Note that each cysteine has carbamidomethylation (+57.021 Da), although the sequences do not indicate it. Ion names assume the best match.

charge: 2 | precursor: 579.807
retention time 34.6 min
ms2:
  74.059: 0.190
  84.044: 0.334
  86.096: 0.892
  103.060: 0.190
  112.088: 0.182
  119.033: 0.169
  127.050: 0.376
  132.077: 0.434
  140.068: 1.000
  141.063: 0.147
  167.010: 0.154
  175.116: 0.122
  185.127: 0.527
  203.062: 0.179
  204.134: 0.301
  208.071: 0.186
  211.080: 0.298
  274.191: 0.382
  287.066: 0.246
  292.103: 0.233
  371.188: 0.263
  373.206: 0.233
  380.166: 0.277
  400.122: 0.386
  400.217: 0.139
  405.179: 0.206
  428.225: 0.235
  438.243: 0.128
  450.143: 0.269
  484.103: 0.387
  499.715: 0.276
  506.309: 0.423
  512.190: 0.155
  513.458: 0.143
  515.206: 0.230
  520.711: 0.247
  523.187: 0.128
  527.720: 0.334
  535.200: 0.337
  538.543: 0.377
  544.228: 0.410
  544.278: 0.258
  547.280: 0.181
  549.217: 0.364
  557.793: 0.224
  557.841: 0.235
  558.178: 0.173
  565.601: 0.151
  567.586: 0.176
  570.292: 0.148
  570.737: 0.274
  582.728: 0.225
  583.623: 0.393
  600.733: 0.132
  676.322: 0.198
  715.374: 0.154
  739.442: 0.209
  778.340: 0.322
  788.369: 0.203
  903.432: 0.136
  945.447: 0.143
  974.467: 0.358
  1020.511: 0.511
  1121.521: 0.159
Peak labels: y3 = 373.21, y9 = 903.43, y10 = 974.47, y11++ = 544.28, b2 = 185.13, b4 = 371.19, imm T = 74.06, imm E-H2O = 84.04, imm L/I = 86.10
Candidates, best first:
- AIADLGTGSPEK - 90%
Cleavages seen: 5 of 11 | Precursor neutral mass: 1157.599 Da | Residues the ladder does not order: L5-S9, P10-K12

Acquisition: Species sampled: Haloferax mediterranei ATCC 33500. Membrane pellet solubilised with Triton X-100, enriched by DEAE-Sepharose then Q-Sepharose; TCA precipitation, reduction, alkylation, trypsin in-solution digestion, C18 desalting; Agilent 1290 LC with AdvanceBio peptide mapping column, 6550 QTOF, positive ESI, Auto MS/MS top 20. The sample: strain: R-4 (ATCC 33500); material: membrane fraction (detergent micelles); genotype: wild type; treatment: anaerobic with 50 mM nitrate (denitrifying); time: 6 days anaerobic incubation; medium: 20% salt water with 0.5% yeast extract; extract: Triton X-100 solubilised membrane proteins; method: reversed-phase peptide LC, positive ESI QTOF, Auto MS/MS. Proteolysis was carried out with trypsin. How were the ions fragmented? By CID.